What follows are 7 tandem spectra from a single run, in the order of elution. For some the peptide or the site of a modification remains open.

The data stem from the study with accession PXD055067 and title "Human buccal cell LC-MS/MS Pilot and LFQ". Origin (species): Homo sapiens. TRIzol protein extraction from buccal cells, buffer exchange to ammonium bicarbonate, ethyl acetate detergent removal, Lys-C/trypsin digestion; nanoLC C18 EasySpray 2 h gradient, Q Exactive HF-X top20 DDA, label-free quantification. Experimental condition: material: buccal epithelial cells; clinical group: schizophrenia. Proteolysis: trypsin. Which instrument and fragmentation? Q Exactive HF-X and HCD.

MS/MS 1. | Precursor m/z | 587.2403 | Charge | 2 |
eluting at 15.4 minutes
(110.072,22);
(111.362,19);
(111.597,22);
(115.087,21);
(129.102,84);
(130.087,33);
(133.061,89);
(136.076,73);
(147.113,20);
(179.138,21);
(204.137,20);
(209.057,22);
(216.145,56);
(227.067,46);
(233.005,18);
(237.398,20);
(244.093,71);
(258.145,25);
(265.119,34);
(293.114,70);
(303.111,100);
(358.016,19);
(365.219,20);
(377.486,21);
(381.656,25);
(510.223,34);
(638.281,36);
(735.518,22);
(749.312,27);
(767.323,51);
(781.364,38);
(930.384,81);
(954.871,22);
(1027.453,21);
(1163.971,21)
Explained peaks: y1-H2O at 129.102; y7 at 930.384; imm Y at 136.076; b2 at 244.093; y6 at 767.323; b2-NH3 at 227.067; y5 at 638.281; y4 at 510.223; y1-NH3 at 130.087; y6-H2O at 749.312; y2-H2O at 258.145; y1 at 147.113
Leading candidate: DQYEQM(diox)AEK, highly likely

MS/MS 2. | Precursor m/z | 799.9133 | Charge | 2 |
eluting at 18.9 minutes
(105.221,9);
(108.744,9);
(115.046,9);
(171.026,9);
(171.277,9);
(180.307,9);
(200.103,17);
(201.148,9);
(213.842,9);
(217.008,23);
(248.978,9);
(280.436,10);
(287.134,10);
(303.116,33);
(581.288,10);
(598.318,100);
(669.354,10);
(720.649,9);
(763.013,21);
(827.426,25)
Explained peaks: y5 at 598.318; y8 at 827.426; b2 at 200.103; b3 at 287.134; y5-NH3 at 581.288; y6 at 669.354
Leading candidate: AQSAGTVRSAAPPQEK picked at isotope +1, more likely than not

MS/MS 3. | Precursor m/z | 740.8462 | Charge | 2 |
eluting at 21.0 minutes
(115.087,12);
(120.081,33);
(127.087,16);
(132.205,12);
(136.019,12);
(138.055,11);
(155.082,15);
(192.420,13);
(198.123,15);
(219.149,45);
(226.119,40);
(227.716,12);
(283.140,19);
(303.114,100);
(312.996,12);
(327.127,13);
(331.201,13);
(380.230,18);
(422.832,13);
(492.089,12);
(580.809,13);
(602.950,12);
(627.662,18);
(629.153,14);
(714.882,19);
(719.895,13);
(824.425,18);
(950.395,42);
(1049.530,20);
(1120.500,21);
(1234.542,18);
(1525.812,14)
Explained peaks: a2 at 219.149; y9 at 950.395; imm F at 120.081; y11 at 1120.500; y12 at 1234.542
Leading candidate: VFNGLSNM(diox)GSHTGK, less likely

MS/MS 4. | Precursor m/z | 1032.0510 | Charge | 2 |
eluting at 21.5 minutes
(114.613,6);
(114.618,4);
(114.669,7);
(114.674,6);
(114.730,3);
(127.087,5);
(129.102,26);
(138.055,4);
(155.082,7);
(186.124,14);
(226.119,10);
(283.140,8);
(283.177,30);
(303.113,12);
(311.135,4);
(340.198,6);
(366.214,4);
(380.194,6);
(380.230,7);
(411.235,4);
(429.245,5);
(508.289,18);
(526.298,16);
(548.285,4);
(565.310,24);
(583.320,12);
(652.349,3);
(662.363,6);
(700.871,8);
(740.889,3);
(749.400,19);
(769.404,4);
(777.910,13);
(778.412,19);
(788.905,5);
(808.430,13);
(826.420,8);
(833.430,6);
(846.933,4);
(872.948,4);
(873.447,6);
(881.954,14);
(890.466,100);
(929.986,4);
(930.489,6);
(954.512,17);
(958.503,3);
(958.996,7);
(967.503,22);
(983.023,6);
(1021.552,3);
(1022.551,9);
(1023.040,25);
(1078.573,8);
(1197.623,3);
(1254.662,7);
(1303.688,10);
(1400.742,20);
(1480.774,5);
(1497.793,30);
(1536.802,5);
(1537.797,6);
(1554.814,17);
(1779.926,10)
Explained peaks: no ion series assigned
Leading candidate: no reliable match

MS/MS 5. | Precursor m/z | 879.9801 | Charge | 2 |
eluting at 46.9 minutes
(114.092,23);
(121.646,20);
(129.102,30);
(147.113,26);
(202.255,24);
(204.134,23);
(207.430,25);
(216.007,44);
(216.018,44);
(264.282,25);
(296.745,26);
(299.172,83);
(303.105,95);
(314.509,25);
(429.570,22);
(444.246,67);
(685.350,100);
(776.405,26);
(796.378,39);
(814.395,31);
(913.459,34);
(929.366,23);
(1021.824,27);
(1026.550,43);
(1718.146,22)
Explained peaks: y7 at 685.350; b3 at 299.172; y4 at 444.246; y10 at 1026.550; y8-H2O at 796.378; y9 at 913.459; y8 at 814.395; y1-H2O at 129.102; y1 at 147.113
Leading candidate: LGQYIRLVEPGSPAEK picked at isotope +2, more likely than not; else LGQ(deam)YIRLVEPGSPAEK picked at isotope +1, less likely

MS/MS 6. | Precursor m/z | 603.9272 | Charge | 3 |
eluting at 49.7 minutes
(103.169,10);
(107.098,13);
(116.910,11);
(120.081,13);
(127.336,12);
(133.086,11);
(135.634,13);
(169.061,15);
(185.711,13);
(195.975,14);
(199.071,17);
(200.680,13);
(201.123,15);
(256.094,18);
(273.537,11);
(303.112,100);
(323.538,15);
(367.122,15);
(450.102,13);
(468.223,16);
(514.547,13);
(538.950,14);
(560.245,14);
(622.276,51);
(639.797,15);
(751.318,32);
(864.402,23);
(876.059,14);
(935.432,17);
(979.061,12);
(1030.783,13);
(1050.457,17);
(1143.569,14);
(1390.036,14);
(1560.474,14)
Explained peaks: y4 at 622.276; y5 at 751.318; y6 at 864.402; b3-H2O at 256.094; y8 at 1050.457; y7 at 935.432; y7^2 at 468.223; b2-H2O at 169.061; y10^2 at 639.797; imm F at 120.081
Leading candidate: EGSEEDLDALEH(ox)M(ox)FR, about even

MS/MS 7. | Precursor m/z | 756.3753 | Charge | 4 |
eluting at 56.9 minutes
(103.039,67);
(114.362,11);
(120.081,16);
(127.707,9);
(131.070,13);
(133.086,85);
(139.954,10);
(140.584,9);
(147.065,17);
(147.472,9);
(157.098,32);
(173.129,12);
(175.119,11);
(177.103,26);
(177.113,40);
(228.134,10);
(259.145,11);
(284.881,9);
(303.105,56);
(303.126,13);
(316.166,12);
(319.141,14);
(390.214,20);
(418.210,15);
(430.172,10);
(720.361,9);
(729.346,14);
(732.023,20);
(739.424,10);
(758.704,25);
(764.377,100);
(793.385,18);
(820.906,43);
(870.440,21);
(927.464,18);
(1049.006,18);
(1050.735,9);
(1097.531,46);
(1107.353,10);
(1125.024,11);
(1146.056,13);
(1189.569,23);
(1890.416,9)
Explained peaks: y18^3 at 764.377; y17^2 at 1097.531; y12^2 at 820.906; int(GV) at 157.098; a2 at 177.103; y19^2 at 1189.569; y13^2 at 870.440; a5 at 390.214; y17^3 at 732.023; y19^3 at 793.385; y14^2 at 927.464; y16^2 at 1049.006; imm F at 120.081; b5 at 418.210; b4 at 319.141; y18^2 at 1146.056; y1 at 175.119; int(VQ) at 228.134
Leading candidate: GFGGVQVSPPNENVAIHNPFRPW(diox)WER, less likely; else GFGGVQVSPPNENVAIHNPFRPWW(diox)ER, less likely